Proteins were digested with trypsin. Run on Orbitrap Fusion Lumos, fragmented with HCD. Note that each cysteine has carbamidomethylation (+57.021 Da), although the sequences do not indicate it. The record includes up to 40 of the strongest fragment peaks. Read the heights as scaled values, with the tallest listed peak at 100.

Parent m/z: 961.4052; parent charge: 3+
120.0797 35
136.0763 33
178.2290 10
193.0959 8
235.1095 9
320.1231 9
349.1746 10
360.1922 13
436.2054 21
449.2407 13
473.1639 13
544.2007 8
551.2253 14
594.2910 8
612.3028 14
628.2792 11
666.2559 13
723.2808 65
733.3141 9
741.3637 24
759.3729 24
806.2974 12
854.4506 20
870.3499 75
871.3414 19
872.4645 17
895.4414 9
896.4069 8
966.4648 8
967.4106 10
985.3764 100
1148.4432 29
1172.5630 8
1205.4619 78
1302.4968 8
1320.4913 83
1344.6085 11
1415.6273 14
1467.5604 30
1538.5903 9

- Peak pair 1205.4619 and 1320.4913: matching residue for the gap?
  Difference 115.0294, in line with aspartate (D) (residue mass 115.0269).

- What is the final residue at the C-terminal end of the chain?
  The residue is lysine (K).

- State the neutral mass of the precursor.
  M = (m/z − 1.00728) × 3 = 2881.194 Da.

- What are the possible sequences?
  1. LTYAYFIGGDAGDAFDGYDFGDDSSDK, near certain

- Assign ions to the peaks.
  F immonium (120.08) | Y immonium (136.08) | int YA (235.11) | int FDG (320.12) | y3 (349.17) | b3-H2O (360.19) | y4 (436.21) | b4 (449.24) | y5 (551.23) | b5-H2O (594.29) | b5 (612.30) | y6 (666.26) | y7 (723.28) | b6-H2O (741.36) | b6 (759.37) | b7-H2O (854.45) | y8 (870.35) | b7 (872.46) | y9 (985.38) | y10 (1148.44) | b11 (1172.56) | y11 (1205.46) | y12 (1320.49) | b13 (1344.61) | y13 (1467.56) | y14 (1538.59)

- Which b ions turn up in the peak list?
  b4, b5, b6, b7, b11 and b13.

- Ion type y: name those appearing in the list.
  y3, y4, y5, y6, y7, y8, y9, y10, y11, y12, y13 and y14.

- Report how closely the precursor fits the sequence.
  Using the theoretical m/z of 961.4032, one obtains an error of +2.0 ppm.

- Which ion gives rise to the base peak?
  The ion at m/z 985.3764 is y9, corresponding to the last 9 residues (DFGDDSSDK), charge 1+.